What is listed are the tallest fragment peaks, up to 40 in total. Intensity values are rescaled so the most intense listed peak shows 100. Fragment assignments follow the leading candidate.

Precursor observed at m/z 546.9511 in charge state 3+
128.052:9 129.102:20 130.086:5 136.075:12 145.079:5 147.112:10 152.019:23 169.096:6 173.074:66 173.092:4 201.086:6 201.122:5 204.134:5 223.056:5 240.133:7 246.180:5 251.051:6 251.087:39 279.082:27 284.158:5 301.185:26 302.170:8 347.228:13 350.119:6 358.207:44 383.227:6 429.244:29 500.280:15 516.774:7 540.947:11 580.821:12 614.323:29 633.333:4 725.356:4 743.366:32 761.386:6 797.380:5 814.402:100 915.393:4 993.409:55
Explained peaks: 147.112 [y1]; 204.134 [y2]; 633.333 [y6]; 761.386 [y7]; 516.774 [y10^2]; 580.821 [y11^2]; 129.102 [y1-H2O]; 130.086 [y1-NH3]; 540.947 [precursor-H2O^3]; 136.075 [immonium Y]
Best hit: ESYVKATVQSREGGK
Confidence: 90%
Mods: none; Precursor error: -3.6 ppm; Explained intensity: 14%; Bonds covered: 6 of 14; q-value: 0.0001; Source protein: Myosin-4 (Myh4, Q5SX39); Residues: 45-59; Precursor neutral mass: 1637.831 Da

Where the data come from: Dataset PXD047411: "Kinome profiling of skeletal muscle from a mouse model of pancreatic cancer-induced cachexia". The sample was sourced from Mus musculus. Conditions of this sample: strain: C57BL/6J; material: quadriceps muscle; extract: multiplexed kinase inhibitor bead enrichment. The proteins had been digested by trypsin. Instrument = Q Exactive HF; fragmentation = HCD.